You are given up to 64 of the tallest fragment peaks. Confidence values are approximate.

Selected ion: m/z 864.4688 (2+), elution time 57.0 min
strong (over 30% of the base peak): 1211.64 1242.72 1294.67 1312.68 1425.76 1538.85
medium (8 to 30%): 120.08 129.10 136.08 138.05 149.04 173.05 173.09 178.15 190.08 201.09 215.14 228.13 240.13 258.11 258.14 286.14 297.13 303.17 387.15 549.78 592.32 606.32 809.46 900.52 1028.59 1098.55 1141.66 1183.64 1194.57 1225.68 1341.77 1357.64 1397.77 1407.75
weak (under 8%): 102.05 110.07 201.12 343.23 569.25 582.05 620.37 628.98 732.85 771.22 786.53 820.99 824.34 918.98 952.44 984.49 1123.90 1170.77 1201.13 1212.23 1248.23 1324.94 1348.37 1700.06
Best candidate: AEGEVTLQRNITLLNG (confidence 0.99)
Formula: C73H126N22O26 | Calculated mass: 1726.9214 Da | Explained intensity: 71% | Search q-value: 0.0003 | Precursor neutral mass: 1726.923 Da | Order not shown by the fragments: A1-E2, R9-N10, N15-G16
What each peak is:
mz,ion
1312.68,b12
1425.76,b13
1294.67,b12-H2O
1242.72,y11
1211.64,b11
1538.85,b14
1407.75,b13-H2O
190.08,y2
387.15,b4
303.17,y3
1225.68,y11-NH3
1098.55,b10
1141.66,y10
286.14,y3-NH3
606.32,b11^2
549.78,b10^2
1028.59,y9
215.14,internal-TL
900.52,y8
228.13,internal-NI
201.09,b2
1183.64,a11
1397.77,a13
173.09,a2
173.05,y2-NH3
1341.77,y12
258.11,b3
102.05,imm. E
201.12,internal-VT
569.25,b6-H2O

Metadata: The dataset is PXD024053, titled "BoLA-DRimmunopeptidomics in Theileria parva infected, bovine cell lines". Derived from Bos taurus. Peptides analyzed as is, no protease digest.